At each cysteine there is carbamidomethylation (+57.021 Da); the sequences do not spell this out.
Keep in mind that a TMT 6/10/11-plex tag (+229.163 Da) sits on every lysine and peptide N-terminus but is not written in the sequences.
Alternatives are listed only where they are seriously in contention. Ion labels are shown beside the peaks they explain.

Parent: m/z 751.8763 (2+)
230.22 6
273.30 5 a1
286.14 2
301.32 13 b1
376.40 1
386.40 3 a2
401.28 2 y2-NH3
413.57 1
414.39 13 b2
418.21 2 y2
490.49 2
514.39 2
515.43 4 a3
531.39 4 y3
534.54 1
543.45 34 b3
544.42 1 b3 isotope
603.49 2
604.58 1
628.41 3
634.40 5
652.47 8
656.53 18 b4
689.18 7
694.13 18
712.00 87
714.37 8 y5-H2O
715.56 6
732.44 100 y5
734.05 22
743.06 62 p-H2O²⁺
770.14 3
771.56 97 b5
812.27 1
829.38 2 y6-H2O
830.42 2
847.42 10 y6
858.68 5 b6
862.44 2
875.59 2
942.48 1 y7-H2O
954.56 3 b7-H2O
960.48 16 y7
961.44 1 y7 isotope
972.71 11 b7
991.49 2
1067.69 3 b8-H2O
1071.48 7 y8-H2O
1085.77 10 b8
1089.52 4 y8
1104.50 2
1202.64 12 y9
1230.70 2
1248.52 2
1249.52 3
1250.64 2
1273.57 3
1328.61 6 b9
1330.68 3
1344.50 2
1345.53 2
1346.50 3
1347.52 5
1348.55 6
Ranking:
1) ALELDSNLY[Phospho]R [99%]
Modifications: phosphorylation on Y9; Chemical formula: C60[13C]4H105N15[15N]O23P; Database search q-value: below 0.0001; Protein match: Myosin-9 (MYH9, P35579); Species: Homo sapiens; Stretches of unproven order: none

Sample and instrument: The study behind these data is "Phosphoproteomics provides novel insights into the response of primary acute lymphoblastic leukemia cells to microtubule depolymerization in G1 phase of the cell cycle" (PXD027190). Sample species: Homo sapiens. Digestion enzyme: trypsin. Instrument | Orbitrap Fusion Lumos. Low-resolution MS/MS; allow 0.5 m/z on fragment masses.